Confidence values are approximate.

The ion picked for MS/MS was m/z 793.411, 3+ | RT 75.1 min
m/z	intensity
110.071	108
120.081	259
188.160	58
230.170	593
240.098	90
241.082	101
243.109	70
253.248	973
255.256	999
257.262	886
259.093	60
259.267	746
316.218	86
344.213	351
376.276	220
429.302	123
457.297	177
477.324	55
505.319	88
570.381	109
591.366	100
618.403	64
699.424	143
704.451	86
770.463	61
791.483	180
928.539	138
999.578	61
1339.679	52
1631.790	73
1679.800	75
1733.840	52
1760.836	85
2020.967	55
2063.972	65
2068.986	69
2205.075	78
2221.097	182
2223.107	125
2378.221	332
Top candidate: [TMT6plex]-NILEAAFNTNYEEIEK[TMT6plex] with a sodium ion in place of a proton (+21.982 Da) (unlocalised)
Conf.: strong
What each peak is:
110.071	108	unassigned
120.081	259	imm. F
188.160	58	unassigned
230.170	593	cleaved tag
240.098	90	unassigned
241.082	101	unassigned
243.109	70	unassigned
253.248	973	unassigned
255.256	999	unassigned
257.262	886	unassigned
259.093	60	unassigned
259.267	746	unassigned
316.218	86	a(1)
344.213	351	b(1)
376.276	220	y(1)
429.302	123	a(2)
457.297	177	b(2)
477.324	55	unassigned
505.319	88	y(2)
570.381	109	b(3)
591.366	100	unassigned
618.403	64	y(3)
699.424	143	b(4)
704.451	86	unassigned
770.463	61	b(5)
791.483	180	unassigned
928.539	138	unassigned
999.578	61	unassigned
1339.679	52	unassigned
1631.790	73	b(12)
1679.800	75	y(12)
1733.840	52	unassigned
1760.836	85	b(13)
2020.967	55	unassigned
2063.972	65	unassigned
2068.986	69	unassigned
2205.075	78	unassigned
2221.097	182	unassigned
2223.107	125	unassigned
2378.221	332	parent

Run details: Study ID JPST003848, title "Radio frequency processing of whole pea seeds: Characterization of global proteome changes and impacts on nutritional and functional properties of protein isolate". Source species: Lathyrus oleraceus subsp. oleraceus. The digesting enzyme was trypsin. Acquisition instrument: Q Exactive.